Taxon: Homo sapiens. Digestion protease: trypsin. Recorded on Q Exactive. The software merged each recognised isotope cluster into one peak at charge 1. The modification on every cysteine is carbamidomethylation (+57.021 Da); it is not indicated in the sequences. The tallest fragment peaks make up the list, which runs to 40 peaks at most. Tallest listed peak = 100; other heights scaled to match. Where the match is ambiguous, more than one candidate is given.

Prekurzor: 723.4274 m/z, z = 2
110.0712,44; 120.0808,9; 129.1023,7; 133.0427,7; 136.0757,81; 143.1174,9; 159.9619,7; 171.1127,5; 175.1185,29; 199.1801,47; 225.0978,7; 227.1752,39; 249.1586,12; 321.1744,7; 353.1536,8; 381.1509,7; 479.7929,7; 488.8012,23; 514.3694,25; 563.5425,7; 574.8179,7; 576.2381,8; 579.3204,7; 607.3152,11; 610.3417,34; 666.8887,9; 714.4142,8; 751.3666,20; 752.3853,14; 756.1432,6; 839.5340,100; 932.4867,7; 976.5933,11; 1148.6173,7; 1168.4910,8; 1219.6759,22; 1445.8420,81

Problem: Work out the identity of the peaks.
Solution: 175.12 (y1 +R), 514.37 (y4 +LLL), 839.53 (y7 +PID), 976.59 (y8 +H), 488.80 (y8 2+), 574.82 (y10 2+ +GD), 1219.68 (y11 +A), 610.34 (y11 2+), 666.89 (y12 2+ +L), 227.18 (b2 +LL), 607.32 (b6), 932.49 (b9 +PID), 479.79 (y8-H2O 2+), 199.18 (a2), 579.32 (a6), 714.41 (p-H2O 2+), 1445.84 (p), 381.15 (internal-AGDH), 110.07 (Imm-H)

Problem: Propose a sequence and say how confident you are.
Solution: {"LLAGDHPIDLLLR": "near certain, 99%"}

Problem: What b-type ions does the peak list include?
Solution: b2, b6 and b9.

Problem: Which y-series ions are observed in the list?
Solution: y1, y4, y7, y8, y10, y11 and y12.

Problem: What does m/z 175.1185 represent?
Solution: m/z 175.1185 is labelled y1, which refers to the last residue (R), charge 1+.

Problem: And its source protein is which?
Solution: SPARC-like protein 1 (SPARCL1, Q14515), residues 567 to 579.